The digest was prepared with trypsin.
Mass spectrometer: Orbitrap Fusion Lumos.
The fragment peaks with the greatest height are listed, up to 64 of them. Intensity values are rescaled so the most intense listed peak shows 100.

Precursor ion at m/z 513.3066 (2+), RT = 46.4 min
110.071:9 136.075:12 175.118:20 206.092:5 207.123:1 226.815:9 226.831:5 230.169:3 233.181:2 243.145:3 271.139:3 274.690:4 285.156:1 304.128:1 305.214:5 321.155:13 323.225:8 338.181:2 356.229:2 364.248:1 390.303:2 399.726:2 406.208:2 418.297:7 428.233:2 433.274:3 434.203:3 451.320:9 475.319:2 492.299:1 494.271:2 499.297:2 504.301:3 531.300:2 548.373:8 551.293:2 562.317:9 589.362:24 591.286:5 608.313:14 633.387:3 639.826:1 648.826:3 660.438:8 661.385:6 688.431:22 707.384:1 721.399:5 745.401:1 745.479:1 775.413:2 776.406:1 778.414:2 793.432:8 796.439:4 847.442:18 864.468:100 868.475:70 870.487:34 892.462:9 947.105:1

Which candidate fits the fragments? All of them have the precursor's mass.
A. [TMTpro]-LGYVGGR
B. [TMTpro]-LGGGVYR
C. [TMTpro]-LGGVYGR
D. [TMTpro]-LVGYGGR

The answer is B. Counting the matched b and y ions gives 5 for A, 9 for B, 6 for C and 3 for D.

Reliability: 99%
Ion assignments:
136.075,imm Y
175.118,y1
271.139,int. GGGV
305.214,whole tag
321.155,y2-NH3
338.181,y2
390.303,a1
418.297,b1
475.319,b2
494.271,y4
504.301,precursor-H2O++
551.293,y5
589.362,b4
591.286,y6-NH3
608.313,y6
660.438,a5
688.431,b5